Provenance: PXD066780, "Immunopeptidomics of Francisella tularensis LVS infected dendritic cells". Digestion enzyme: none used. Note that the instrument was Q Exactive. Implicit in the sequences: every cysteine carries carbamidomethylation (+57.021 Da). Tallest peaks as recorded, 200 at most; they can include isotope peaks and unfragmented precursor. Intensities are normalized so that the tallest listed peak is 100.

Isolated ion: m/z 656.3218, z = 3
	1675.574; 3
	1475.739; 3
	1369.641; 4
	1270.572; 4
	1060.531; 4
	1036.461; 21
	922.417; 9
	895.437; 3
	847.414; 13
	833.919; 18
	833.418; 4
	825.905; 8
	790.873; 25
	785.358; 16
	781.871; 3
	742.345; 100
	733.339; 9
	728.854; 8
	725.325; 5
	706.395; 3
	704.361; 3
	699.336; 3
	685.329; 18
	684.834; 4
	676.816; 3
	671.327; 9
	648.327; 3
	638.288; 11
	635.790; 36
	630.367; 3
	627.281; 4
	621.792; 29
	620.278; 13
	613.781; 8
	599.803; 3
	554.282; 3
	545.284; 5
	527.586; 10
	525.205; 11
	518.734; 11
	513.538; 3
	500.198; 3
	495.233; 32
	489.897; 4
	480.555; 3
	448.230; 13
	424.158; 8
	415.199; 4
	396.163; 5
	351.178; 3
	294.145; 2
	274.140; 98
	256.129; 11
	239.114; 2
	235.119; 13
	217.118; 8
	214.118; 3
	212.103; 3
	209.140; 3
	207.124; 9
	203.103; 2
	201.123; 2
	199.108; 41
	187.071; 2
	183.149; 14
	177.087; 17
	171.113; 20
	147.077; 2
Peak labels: 742.345 [b13++] | 274.140 [y3+] | 199.108 [PT internal] | 635.790 [b11++] | 790.873 [b14++] | 1036.461 [b9+] | 171.113 [PT-CO internal] | 685.329 [b12++] | 177.087 [y2+] | 785.358 [b7+] | 620.278 [b6-H2O+] | 235.119 [PH internal] | 847.414 [b15++] | 448.230 [NPHV internal] | 256.129 [y3-H2O+] | 525.205 [b5+] | 638.288 [b6+] | 518.734 [b9++] | 922.417 [b8+] | 207.124 [PH-CO internal] | 733.339 [b13-H2O++] | 424.158 [b4+] | 396.163 [a4+] | 545.284 [PHVNP internal] | 627.281 [b11-NH3++] | 1270.572 [b11+] | 1369.641 [b12+] | 781.871 [b14-H2O++] | 676.816 [b12-NH3++] | 351.178 [HVN internal] | 214.118 [VN internal] | 212.103 [NP internal] | 239.114 [HT internal]
Putative peptide: DGNHTLFHNPHVNPLPTG
Chance of being right: 0.99
Modified residues: none
Elemental formula: C87H127N27O26
Monoisotopic mass: 1965.9446 Da
Precursor error: -0.5 ppm
Share of listed intensity explained: 72%
Cleavages seen: 12 of 17
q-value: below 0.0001